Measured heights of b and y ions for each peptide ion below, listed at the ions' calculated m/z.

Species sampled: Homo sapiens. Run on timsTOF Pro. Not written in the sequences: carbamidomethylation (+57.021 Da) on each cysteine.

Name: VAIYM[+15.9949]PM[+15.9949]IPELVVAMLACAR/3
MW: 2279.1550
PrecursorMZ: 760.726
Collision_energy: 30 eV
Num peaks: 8
246.156 96 y2
616.828 93 y11²⁺
917.458 100 y16²⁺
951.468 98 b8
990.522 97 y9
1048.521 62 b9
1177.563 27 b10
1232.649 57 y11

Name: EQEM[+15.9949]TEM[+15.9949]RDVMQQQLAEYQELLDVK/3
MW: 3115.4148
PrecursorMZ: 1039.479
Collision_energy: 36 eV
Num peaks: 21
361.208 31 y3
474.292 36 y4
587.376 100 y5
706.778 76 b11²⁺
716.419 84 y6
724.885 98 y12²⁺
770.807 69 b12²⁺
788.914 52 y13²⁺
834.837 75 b13²⁺
844.477 22 y7
852.944 6 y14²⁺
898.866 59 b14²⁺
918.464 53 y15²⁺
955.408 59 b15²⁺
990.927 59 b16²⁺
1007.541 33 y8
1103.562 33 y18²⁺
1207.620 37 y10
1265.530 16 b20²⁺
1320.705 14 y11
1412.549 49 b11

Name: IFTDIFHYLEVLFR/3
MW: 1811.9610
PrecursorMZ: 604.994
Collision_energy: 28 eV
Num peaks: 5
534.340 66 y4
776.466 61 y6
776.912 94 y12²⁺
850.446 100 y13²⁺
1076.589 25 y8

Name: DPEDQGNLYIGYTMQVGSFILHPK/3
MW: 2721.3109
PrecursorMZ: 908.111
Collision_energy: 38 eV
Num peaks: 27
244.166 100 y2
342.130 36 b3
381.224 28 y3
457.157 51 b4
494.309 12 y4
499.295 50 y9²⁺
563.324 32 y10²⁺
585.215 29 b5
607.393 33 y5
628.845 23 y11²⁺
642.237 22 b6
754.461 21 y6
756.279 21 b7
789.411 31 y14²⁺
841.493 25 y7
869.364 18 b8
898.515 21 y8
927.485 24 y16²⁺
997.583 16 y9
1032.427 21 b9
1069.559 18 y19²⁺
1125.641 23 y10
1145.511 43 b10
1191.102 25 y21²⁺
1202.532 19 b11
1240.084 3 b22²⁺
1365.596 4 b12

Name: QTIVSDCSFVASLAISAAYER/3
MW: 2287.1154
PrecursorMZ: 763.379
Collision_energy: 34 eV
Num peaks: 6
230.114 97 b2
343.198 100 b3
442.266 70 b4
696.331 51 y6
973.470 62 y18²⁺
1030.012 54 y19²⁺

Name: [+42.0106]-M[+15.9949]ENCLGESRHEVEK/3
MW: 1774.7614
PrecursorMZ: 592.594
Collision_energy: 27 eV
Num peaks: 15
319.096 61 b2
375.224 92 y3
433.139 74 b3
504.266 58 y4
507.254 60 y8²⁺
535.765 62 y9²⁺
568.229 55 b9²⁺
592.307 100 y10²⁺
593.169 91 b4
641.325 44 y5
672.322 76 y11²⁺
729.344 95 y12²⁺
793.865 89 y13²⁺
797.426 60 y6
1070.522 73 y9

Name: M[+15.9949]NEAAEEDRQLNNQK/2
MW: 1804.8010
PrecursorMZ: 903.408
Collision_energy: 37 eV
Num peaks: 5
533.202 56 b5
616.341 74 y5
900.501 100 y7
906.315 54 b8
1144.571 55 y9

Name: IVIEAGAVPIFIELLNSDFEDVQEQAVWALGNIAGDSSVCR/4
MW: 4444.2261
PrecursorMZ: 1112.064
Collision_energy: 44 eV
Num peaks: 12
213.160 60 b2
335.150 65 y2
521.250 64 y4
526.324 43 b5
583.345 43 b6
608.282 64 y5
654.382 100 b7
753.451 61 b8
780.331 6 y7
1135.516 47 y11
1248.600 16 y12
1319.637 27 y13

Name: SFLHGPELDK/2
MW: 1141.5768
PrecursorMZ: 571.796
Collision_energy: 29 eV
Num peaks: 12
235.108 47 b2
262.140 100 y2
375.224 45 y3
485.251 19 b4
542.272 44 b5
601.319 53 y5
658.341 73 y6
768.367 47 b7
795.400 68 y7
881.452 27 b8
908.484 25 y8
996.479 28 b9

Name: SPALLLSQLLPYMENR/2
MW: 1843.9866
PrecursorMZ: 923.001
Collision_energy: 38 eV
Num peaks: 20
256.129 24 b3
289.162 45 y2
369.213 100 b4
418.204 26 y3
482.297 45 b5
549.245 30 y4
595.381 63 b6
682.413 52 b7
712.308 17 y5
809.361 77 y6
810.472 46 b8
922.445 25 y7
923.556 26 b9
1035.529 50 y8
1036.640 55 b10
1163.588 26 y9
1250.620 44 y10
1363.704 20 y11
1476.788 26 y12
1589.872 31 y13

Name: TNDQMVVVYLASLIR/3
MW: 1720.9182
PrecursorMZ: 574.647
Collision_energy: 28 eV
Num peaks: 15
401.287 21 y3
418.255 66 y7²⁺
459.183 31 b4
488.319 100 y4
559.356 29 y5
590.224 43 b5
672.440 82 y6
689.292 23 b6
788.361 46 b7
835.504 22 y7
887.429 48 b8
934.572 15 y8
1033.641 43 y9
1050.492 23 b9
1132.709 9 y10

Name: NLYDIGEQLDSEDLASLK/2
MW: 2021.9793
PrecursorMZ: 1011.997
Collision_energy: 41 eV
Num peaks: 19
347.229 50 y3
391.198 61 b3
418.266 46 y4
506.225 44 b4
531.350 100 y5
619.309 65 b5
646.377 6 y6
676.330 6 b6
775.420 14 y7
805.373 47 b7
862.452 35 y8
933.431 91 b8
977.479 31 y9
1090.563 30 y10
1161.542 34 b10
1218.621 32 y11
1404.685 51 y13
1517.769 38 y14
1632.796 18 y15

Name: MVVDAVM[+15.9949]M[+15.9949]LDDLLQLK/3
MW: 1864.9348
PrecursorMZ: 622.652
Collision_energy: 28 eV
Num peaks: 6
260.197 71 y2
501.340 56 y4
626.320 100 y10²⁺
844.477 66 y7
957.562 32 y8
1104.597 38 y9

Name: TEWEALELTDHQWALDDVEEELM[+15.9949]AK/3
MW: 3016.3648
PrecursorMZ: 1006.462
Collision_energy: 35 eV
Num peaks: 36
218.150 29 y2
365.185 29 y3
417.177 38 b3
478.269 34 y4
546.219 41 b4
597.763 37 y10²⁺
607.312 35 y5
617.257 87 b5
654.305 49 y11²⁺
689.824 43 y12²⁺
727.333 28 b12²⁺
730.341 33 b6
736.355 28 y6
782.864 36 y13²⁺
820.373 6 b13²⁺
855.892 68 b14²⁺
859.383 42 b7
865.397 20 y7
912.434 100 b15²⁺
915.422 37 y15²⁺
964.466 30 y8
972.467 47 b8
972.936 44 y16²⁺
1023.460 57 y17²⁺
1073.515 29 b9
1076.995 29 b18²⁺
1079.493 41 y9
1080.002 54 y18²⁺
1141.516 44 b19²⁺
1144.523 58 y19²⁺
1188.542 38 b10
1194.519 15 y10
1201.065 30 y20²⁺
1270.559 24 b21²⁺
1325.601 35 b11
1327.101 25 b22²⁺